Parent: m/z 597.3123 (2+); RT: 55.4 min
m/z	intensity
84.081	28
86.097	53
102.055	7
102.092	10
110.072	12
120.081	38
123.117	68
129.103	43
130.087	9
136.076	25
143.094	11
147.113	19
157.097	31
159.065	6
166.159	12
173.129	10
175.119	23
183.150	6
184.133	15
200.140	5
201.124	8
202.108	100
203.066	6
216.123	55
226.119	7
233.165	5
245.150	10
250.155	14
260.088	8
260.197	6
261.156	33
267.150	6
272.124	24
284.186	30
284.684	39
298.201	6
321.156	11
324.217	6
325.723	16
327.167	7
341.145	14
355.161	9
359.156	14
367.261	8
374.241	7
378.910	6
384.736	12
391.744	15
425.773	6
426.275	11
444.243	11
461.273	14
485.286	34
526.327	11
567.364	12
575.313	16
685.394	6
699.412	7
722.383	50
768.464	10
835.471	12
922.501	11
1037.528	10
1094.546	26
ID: VGDSIFNSINK
Estimated confidence: 99%
Modified residues: none
Molecular formula: C52H84N14O18
Monoisotopic mass: 1192.6088 Da
Error: +1.0 ppm
Matched intensity: 41%
Bonds covered: 10 of 10
Organism: Ectocarpus siliculosus
Residues the ladder does not order: none
Fragment annotation: 84.08 = imm(K-NH3), 86.10 = imm(L/I), 120.08 = imm(F), 129.10 = a2, 130.09 = y1-NH3, 147.11 = y1, 157.10 = b2, 260.09 = internal GDS, 261.16 = y2, 272.12 = b3, 341.15 = b4-H2O, 359.16 = b4, 374.24 = y3, 444.24 = y4-NH3, 461.27 = y4, 575.31 = y5, 722.38 = y6, 835.47 = y7, 922.50 = y8, 1037.53 = y9, 1094.55 = y10

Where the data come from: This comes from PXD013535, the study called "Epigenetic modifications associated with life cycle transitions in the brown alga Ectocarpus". The sample is from Ectocarpus siliculosus. Sample details: strain: Ec32; material: histones from isolated nuclei; extract: acid-extracted histones, SDS-PAGE gel band, protease digest. Proteins were proteolysed with trypsin. Spectra from Q Exactive HF-X, fragmentation method HCD.